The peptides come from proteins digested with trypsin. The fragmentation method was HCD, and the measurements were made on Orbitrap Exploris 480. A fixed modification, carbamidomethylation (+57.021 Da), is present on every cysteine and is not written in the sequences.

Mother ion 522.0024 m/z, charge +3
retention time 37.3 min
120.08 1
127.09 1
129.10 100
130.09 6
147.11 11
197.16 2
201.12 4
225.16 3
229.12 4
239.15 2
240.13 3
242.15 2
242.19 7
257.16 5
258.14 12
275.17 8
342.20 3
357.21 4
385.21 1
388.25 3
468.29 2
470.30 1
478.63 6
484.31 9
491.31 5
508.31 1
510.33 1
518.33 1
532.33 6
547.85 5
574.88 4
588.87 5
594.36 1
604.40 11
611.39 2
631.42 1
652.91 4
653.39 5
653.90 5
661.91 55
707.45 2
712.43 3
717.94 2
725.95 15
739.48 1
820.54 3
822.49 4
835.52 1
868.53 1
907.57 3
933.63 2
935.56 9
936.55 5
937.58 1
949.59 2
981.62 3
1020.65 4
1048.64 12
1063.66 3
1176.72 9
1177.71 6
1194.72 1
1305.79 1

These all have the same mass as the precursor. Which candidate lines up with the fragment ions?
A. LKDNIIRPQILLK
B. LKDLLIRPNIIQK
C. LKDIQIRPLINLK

B fits best.

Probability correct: 0.99
Ion assignments: y1 at 147.11, y2 at 275.17, y3 at 388.25, y6 at 712.43, y7 at 868.53, y8 at 981.62, y8++ at 491.31, y9++ at 547.85, y10++ at 604.40, y11++ at 661.91, y12++ at 725.95, b2 at 242.19, b3 at 357.21, b4 at 470.30, b9 at 1063.66, b9++ at 532.33, b10++ at 588.87, y1-H2O at 129.10, y1-NH3 at 130.09, y2-H2O at 257.16, y2-NH3 at 258.14, y4-NH3 at 484.31, y11-NH3 at 1305.79, y11-H2O++ at 652.91, y11-NH3++ at 653.39, b2-NH3 at 225.16, int(DL-CO) at 201.12, int(DL) at 229.12, int(DLL) at 342.20, y11-NH3++ 13C at 653.90